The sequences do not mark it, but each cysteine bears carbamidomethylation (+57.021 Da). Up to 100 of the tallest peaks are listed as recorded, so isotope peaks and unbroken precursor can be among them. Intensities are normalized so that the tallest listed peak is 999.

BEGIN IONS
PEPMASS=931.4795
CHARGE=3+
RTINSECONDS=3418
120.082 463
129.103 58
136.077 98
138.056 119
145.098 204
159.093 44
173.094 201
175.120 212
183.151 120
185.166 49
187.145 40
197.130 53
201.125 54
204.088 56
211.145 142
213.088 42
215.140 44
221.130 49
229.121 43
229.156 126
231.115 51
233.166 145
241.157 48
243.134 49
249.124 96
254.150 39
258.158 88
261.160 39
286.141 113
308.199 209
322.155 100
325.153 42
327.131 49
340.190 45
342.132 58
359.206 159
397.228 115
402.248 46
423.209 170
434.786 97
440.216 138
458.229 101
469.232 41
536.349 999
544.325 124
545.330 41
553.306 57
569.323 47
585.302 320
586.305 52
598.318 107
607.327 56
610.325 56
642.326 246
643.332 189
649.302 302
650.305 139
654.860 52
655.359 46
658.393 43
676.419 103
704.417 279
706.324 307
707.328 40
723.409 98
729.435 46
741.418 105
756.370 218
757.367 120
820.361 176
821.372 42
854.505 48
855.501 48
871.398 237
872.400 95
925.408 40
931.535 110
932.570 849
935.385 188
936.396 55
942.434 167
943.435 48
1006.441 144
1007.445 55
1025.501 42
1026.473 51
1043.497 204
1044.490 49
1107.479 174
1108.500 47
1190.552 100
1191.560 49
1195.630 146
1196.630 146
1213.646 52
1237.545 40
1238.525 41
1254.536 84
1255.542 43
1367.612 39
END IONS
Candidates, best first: {"TAIGDLGLLEETLVIFTADNGPETM[Oxidation]R": "99%"}
Mods: oxidation on M25 | Elemental formula: C121H198N30O43S | Theoretical neutral mass: 2791.3950 Da | Mass error: +7.8 ppm | Bonds covered: 16 of 25 | Source protein: Arylsulfatase A (ARSA, P15289) | Location: 263-288 | Organism: Homo sapiens | Neutral mass: 2791.417 Da
Fragment matches: 120.082: immonium F, 145.098: a2, 173.094: b2, 175.120: y1, 258.158: y2-CH4SO, 286.141: int IGD, 322.155: y2, 325.153: y5(2+), 359.206: y3-CH4SO, 423.209: y3, 440.216: b5-H2O, 458.229: b5, 553.306: b6-H2O, 585.302: y5-CH4SO, 586.305: y5-CH4SO+i, 610.325: b7-H2O, 642.326: y6-CH4SO, 643.332: y6-CH4SO+i, 649.302: y5, 650.305: y5+i, 706.324: y6, 707.328: y6+i, 723.409: b8-H2O, 741.418: b8, 756.370: y7-CH4SO, 757.367: y7-CH4SO+i, 820.361: y7, 821.372: y7+i, 854.505: b9, 855.501: b9+i, 871.398: y8-CH4SO, 872.400: y8-CH4SO+i, 935.385: y8, 936.396: y8+i, 942.434: y9-CH4SO, 943.435: y9-CH4SO+i, 1006.441: y9, 1007.445: y9+i, 1107.479: y10, 1190.552: y11-CH4SO, 1191.560: y11-CH4SO+i, 1195.630: b12-H2O, 1196.630: b12-H2O+i, 1213.646: b12, 1237.545: y11-NH3, 1254.536: y11, 1255.542: y11+i, 1367.612: y12

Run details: The sample was prepared from Homo sapiens. The experiment used HCD for fragmentation.